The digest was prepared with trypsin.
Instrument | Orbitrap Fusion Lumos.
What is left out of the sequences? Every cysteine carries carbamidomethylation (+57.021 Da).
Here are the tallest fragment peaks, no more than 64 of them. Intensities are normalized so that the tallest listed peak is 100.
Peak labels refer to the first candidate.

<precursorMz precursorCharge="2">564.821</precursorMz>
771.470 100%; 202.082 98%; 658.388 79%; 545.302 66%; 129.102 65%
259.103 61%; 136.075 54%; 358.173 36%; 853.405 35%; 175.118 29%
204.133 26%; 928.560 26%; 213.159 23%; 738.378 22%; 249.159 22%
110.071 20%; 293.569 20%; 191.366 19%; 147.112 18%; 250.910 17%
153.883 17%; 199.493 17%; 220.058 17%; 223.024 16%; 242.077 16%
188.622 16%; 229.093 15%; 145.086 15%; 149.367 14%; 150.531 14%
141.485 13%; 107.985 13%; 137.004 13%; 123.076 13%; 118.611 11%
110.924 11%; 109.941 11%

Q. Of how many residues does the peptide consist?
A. The peptide is 12 residues long.

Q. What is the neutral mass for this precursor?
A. The neutral mass is 1127.627 Da, from (m/z − 1.00728) × 2.

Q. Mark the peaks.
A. {"y1": 147.112, "y2": 204.133, "y6": 545.302, "y7": 658.388, "y8": 771.470, "b2": 202.082, "b3": 259.103, "b4": 358.173, "y1-H2O": 129.102, "b3-NH3": 242.077, "int VL": 213.159, "int GGN": 229.093}

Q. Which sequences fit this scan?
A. NSGVLIGGNIGK, probability 99%

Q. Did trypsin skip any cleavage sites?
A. There are none.

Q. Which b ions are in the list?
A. b2, b3 and b4.

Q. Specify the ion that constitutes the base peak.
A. What appears at m/z 771.470 is y8, namely the last 8 residues (LIGGNIGK), charge 1+.